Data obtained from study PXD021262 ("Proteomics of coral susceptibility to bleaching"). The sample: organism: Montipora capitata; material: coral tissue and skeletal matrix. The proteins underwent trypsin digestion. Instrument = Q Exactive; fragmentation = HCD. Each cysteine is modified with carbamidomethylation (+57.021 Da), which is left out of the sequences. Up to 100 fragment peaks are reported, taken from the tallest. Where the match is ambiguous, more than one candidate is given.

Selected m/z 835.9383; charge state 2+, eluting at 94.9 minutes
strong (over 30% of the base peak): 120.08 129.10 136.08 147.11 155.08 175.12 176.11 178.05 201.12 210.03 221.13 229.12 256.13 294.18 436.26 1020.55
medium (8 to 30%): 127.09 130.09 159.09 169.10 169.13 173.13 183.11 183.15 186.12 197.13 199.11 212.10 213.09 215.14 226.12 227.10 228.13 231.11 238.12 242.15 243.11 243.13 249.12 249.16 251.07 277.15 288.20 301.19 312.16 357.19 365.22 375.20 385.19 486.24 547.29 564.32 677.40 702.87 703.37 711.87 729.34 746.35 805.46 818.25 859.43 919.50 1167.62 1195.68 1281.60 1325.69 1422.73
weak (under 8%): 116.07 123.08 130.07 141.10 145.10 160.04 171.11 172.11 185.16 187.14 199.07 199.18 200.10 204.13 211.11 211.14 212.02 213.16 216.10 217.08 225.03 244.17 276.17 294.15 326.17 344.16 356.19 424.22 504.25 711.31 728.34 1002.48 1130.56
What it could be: {"FTPGTFTNQIQAAFK": 0.90}
Mass error: +9.4 ppm | Matched intensity: 44% | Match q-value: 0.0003 | Measured neutral mass: 1669.862 Da | Residues whose order the peaks leave open: F1-T2, G4-T5
Identified fragments:
120.08	immonium F
129.10	y1-H2O
130.09	y1-NH3
147.11	y1
221.13	a2
231.11	b2-H2O
238.12	internal TPG-H2O
249.12	b2
256.13	internal TPG
276.17	y2-H2O
277.15	y2-NH3
294.18	y2
344.16	internal TNQ
356.19	internal NQI
365.22	y3
385.19	b4-H2O
436.26	y4
486.24	b5-H2O
504.25	b5
547.29	y5-NH3
564.32	y5
677.40	y6
702.87	y13-H2O²⁺
703.37	y13-H2O²⁺ isotope
711.87	y13²⁺
805.46	y7
919.50	y8
1020.55	y9
1167.62	y10
1325.69	y12
1422.73	y13